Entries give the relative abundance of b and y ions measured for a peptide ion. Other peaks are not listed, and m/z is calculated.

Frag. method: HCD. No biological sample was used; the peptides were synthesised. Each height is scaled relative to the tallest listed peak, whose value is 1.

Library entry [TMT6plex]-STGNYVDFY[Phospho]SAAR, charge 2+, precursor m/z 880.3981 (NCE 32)
175.119: 0.64 "y1"
246.156: 0.16 "y2"
317.202: 0.43 "b1"
404.225: 0.09 "y4"
418.250: 0.17 "b2"
475.271: 0.13 "b3"
589.314: 0.30 "b4"
647.255: 0.07 "y5"
752.378: 0.31 "b5"
794.323: 1.00 "y6"
851.446: 0.39 "b6"
909.350: 0.21 "y7"
966.473: 0.84 "b7"
1008.419: 0.13 "y8"
1113.541: 0.10 "b8"
1171.482: 0.07 "y9"
1285.525: 0.04 "y10"
1342.546: 0.08 "y11"
1356.571: 0.04 "b9"
1443.603: 0.08 "b10"
1514.640: 0.05 "b11"
1585.677: 0.11 "b12"

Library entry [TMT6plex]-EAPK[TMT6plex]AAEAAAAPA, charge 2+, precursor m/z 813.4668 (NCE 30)
187.108: 0.39 "y2"
258.145: 0.06 "y3"
359.213: 0.04 "b1"
430.250: 0.04 "b2"
513.821: 0.03 "b6^2"
578.342: 0.13 "b7^2"
613.861: 0.18 "b8^2"
649.379: 0.43 "b9^2"
684.898: 0.87 "b10^2"
720.417: 1.00 "b11^2"
1155.677: 0.01 "b7"
1226.714: 0.01 "b8"
1297.752: 0.02 "b9"
1368.789: 0.04 "b10"
1439.826: 0.05 "b11"

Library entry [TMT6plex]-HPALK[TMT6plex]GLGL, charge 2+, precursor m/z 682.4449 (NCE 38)
367.229: 1.00 "b1"
464.282: 0.02 "b2"
499.334: 0.07 "y8^2"
503.334: 0.10 "b5^2"
531.845: 0.08 "b6^2"
535.319: 0.05 "b3"
588.387: 0.12 "b7^2"
616.898: 0.07 "b8^2"
648.403: 0.05 "b4"
716.487: 0.13 "y5"
829.571: 0.10 "y6"
900.608: 0.06 "y7"
997.661: 0.89 "y8"

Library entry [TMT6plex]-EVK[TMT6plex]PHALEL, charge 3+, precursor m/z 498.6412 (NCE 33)
132.102: 0.07 "y1"
261.145: 0.05 "y2"
359.213: 0.04 "b1"
374.229: 1.00 "y3"
408.273: 0.80 "b3^2"
445.266: 0.01 "y4"
456.800: 0.34 "b4^2"
458.281: 0.03 "b2"
525.329: 0.99 "b5^2"
560.848: 0.79 "b6^2"
617.390: 0.22 "b7^2"
681.911: 0.11 "b8^2"

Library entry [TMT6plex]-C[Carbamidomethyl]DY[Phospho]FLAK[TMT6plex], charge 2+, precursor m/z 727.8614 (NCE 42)
376.276: 0.64 "y1"
390.201: 0.31 "b1"
447.313: 0.53 "y2"
505.228: 1.00 "b2"
560.397: 0.23 "y3"
707.465: 0.10 "y4"
748.257: 0.25 "b3"
895.326: 0.22 "b4"
950.495: 0.05 "y5"
1008.410: 0.13 "b5"
1065.522: 0.02 "y6"
1079.447: 0.03 "b6"

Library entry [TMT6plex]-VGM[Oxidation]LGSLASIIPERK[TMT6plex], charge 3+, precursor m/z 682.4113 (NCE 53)
266.692: 0.19 "y2^2"
329.239: 0.73 "b1"
331.213: 0.03 "y3^2"
376.276: 1.00 "y1"
379.740: 0.19 "y4^2"
386.260: 0.95 "b2"
492.824: 0.07 "y6^2"
532.377: 0.15 "y2"
533.295: 0.27 "b3"
536.340: 0.02 "y7^2"
571.858: 0.03 "y8^2"
628.400: 0.05 "y9^2"
646.380: 0.04 "b4"
661.419: 0.02 "y3"
700.427: 0.04 "y11^2"
703.401: 0.05 "b5"
758.472: 0.30 "y4"
790.433: 0.09 "b6"
871.556: 0.09 "y5"
984.640: 0.04 "y6"
1071.672: 0.08 "y7"
1142.709: 0.07 "y8"
1255.794: 0.02 "y9"
1342.826: 0.02 "y10"

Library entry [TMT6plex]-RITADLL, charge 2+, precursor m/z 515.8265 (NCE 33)
132.102: 0.04 "y1"
245.186: 0.03 "y2"
336.224: 0.01 "b4^2"
393.737: 1.00 "b5^2"
450.279: 0.12 "b6^2"
786.467: 0.04 "b5"
899.551: 0.02 "b6"

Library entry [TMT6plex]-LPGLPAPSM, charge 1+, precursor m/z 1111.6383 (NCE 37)
237.090: 0.07 "y2"
334.143: 0.73 "y3"
343.254: 1.00 "b1"
405.180: 0.09 "y4"
440.307: 0.07 "b2"
497.328: 0.67 "b3"
502.233: 0.19 "y5"
610.413: 0.51 "b4"
615.317: 0.04 "y6"
707.465: 0.05 "b5"
769.391: 0.09 "y8"
778.502: 0.08 "b6"

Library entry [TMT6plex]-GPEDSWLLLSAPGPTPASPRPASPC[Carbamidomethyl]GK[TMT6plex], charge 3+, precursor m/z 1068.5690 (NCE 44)
287.192: 0.26 "b1"
345.694: 0.02 "y4^2"
376.276: 0.21 "y1"
384.244: 0.03 "b2"
433.297: 0.11 "y2"
513.287: 0.19 "b3"
593.328: 0.05 "y3"
599.832: 0.01 "y9^2"
628.314: 1.00 "b4"
690.381: 0.31 "y4"
715.346: 0.59 "b5"
777.413: 0.11 "y5"
848.450: 0.02 "y6"
901.425: 0.55 "b6"
945.503: 0.22 "y7"
1014.509: 0.36 "b7"
1127.593: 0.15 "b8"
1198.656: 0.04 "y9"
1240.677: 0.04 "b9"
1285.688: 0.02 "y10"
1327.710: 0.02 "b10"
1453.778: 0.03 "y12"
1805.953: 0.04 "y16"

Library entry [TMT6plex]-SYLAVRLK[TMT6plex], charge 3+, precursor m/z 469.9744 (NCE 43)
317.202: 0.38 "b1"
323.234: 0.06 "y3^2"
372.768: 0.04 "y4^2"
376.276: 0.85 "y1"
408.287: 0.04 "y5^2"
460.282: 0.17 "b6^2"
464.829: 0.10 "y6^2"
480.266: 1.00 "b2"
489.360: 0.71 "y2"
516.824: 0.03 "b7^2"
546.361: 0.15 "y7^2"
593.350: 0.84 "b3"
645.461: 0.02 "y3"
664.387: 0.74 "b4"
763.455: 0.14 "b5"
815.566: 0.04 "y5"
928.651: 0.02 "y6"

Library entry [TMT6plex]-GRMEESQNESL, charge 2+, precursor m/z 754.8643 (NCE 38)
132.102: 0.12 "y1"
219.134: 0.19 "y2"
416.713: 0.12 "b5^2"
443.293: 0.06 "b2"
460.229: 0.10 "b6^2"
524.258: 0.34 "b7^2"
581.280: 0.74 "b8^2"
645.801: 1.00 "b9^2"
689.317: 0.41 "b10^2"
703.376: 0.06 "b4"
832.418: 0.10 "b5"
919.451: 0.10 "b6"
1047.509: 0.15 "b7"
1161.552: 0.18 "b8"
1290.595: 0.04 "b9"

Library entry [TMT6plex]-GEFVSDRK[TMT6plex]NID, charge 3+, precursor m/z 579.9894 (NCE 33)
247.129: 0.05 "y2"
416.234: 0.24 "b2"
437.769: 1.00 "y5^2"
495.283: 0.04 "y6^2"
510.769: 0.11 "b7^2"
538.799: 0.03 "y7^2"
563.303: 0.33 "b3"
661.867: 0.24 "y9^2"
662.371: 0.40 "b4"
718.430: 0.10 "y4"
726.388: 0.08 "y10^2"
749.403: 0.05 "b5"
864.430: 0.31 "b6"

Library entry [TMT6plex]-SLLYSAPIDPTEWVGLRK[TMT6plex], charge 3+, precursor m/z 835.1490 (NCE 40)
317.202: 0.45 "b1"
376.276: 0.85 "y1"
430.286: 0.64 "b2"
494.319: 0.15 "y6^2"
543.370: 0.72 "b3"
609.364: 0.03 "y8^2"
657.890: 1.00 "y9^2"
702.482: 0.09 "y4"
706.434: 0.39 "b4"
715.404: 0.06 "y10^2"
793.466: 0.44 "b5"
801.551: 0.05 "y5"
820.472: 0.13 "y12^2"
864.503: 0.33 "b6"
899.507: 0.05 "y14^2"
961.556: 0.05 "b7"
987.630: 0.14 "y6"
1074.640: 0.04 "b8"
1116.673: 0.08 "y7"
1189.667: 0.19 "b9"
1217.720: 0.05 "y8"
1314.773: 0.52 "y9"
1429.800: 0.05 "y10"
1639.937: 0.09 "y12"

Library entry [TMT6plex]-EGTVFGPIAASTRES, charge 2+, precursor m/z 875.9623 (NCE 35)
235.092: 0.02 "y2"
359.213: 0.82 "b1"
391.194: 0.08 "y3"
416.234: 0.31 "b2"
492.241: 0.11 "y4"
517.282: 1.00 "b3"
579.273: 0.16 "y5"
616.350: 0.92 "b4"
650.310: 0.15 "y6"
721.348: 0.20 "y7"
758.920: 0.36 "b13^2"
763.419: 0.62 "b5"
820.440: 0.79 "b6"
823.441: 0.29 "b14^2"
834.432: 0.03 "y8"
917.493: 0.04 "b7"
931.484: 0.29 "y9"
988.506: 0.49 "y10"
1030.577: 0.25 "b8"
1101.614: 0.20 "b9"
1135.574: 0.52 "y11"
1172.651: 0.14 "b10"
1234.643: 0.16 "y12"
1259.683: 0.06 "b11"
1335.690: 0.07 "y13"
1360.731: 0.02 "b12"
1392.712: 0.27 "y14"